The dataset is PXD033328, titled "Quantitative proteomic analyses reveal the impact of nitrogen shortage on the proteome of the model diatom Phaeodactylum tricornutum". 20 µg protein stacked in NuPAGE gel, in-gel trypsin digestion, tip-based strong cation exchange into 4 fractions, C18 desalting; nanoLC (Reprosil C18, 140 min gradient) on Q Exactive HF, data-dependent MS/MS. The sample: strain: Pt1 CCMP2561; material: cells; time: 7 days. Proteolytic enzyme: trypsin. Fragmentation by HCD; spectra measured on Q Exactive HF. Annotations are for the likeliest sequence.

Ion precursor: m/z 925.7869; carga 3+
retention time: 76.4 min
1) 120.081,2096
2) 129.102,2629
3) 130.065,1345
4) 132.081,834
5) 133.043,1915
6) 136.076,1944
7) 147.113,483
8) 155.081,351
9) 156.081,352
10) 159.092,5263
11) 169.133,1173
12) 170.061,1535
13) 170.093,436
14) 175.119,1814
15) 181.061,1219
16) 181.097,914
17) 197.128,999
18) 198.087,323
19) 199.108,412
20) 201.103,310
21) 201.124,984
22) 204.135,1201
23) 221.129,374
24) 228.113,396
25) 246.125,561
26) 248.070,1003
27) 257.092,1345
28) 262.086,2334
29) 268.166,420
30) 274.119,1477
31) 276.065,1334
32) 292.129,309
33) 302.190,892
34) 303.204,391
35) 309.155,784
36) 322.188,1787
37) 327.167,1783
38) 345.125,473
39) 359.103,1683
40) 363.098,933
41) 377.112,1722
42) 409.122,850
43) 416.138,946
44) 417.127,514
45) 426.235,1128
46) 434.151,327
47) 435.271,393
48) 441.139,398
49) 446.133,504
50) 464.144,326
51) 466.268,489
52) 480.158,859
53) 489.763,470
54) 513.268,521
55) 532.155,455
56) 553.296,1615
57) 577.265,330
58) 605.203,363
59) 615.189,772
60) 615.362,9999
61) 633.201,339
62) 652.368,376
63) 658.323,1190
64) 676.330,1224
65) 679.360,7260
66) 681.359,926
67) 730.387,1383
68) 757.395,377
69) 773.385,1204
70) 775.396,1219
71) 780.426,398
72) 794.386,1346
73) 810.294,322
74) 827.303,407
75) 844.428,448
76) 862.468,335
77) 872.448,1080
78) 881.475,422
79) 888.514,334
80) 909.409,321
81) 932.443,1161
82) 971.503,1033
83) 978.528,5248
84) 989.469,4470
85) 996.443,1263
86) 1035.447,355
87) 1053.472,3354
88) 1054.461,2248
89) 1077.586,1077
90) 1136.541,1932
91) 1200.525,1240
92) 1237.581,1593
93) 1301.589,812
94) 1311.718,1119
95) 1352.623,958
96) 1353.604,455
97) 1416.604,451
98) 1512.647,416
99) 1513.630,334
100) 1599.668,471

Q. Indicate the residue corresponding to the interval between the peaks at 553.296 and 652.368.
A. The separation is 99.072, consistent with valine (V) at residue mass 99.068.

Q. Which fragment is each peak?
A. 978.53 (y9); 989.47 (b18-18^2); 129.10 (y1-18); 262.09 (b2); 120.08 (imm. F); 136.08 (imm. Y); 327.17 (internal PTQ); 553.30 (y5); 676.33 (internal PTQVSY); 204.14 (y2); 426.24 (internal VPTQ); 1077.59 (y10); 480.16 (b4); 409.12 (b3); 309.16 (internal PTQ-18); 513.27 (internal PTQVS); 466.27 (y4); 147.11 (y1); 345.13 (b3-64); 1599.67 (b14); 489.76 (y9^2); 881.48 (y8); 268.17 (internal APV); 827.30 (b7); 780.43 (y7); 303.20 (y3); 652.37 (y6); 198.09 (b2-64)

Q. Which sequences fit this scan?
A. NM(+15.99)M(+15.99)AEFAPVKDEGFVVPTQVSYVGK
Estimated confidence: very high
Also possible: none in contention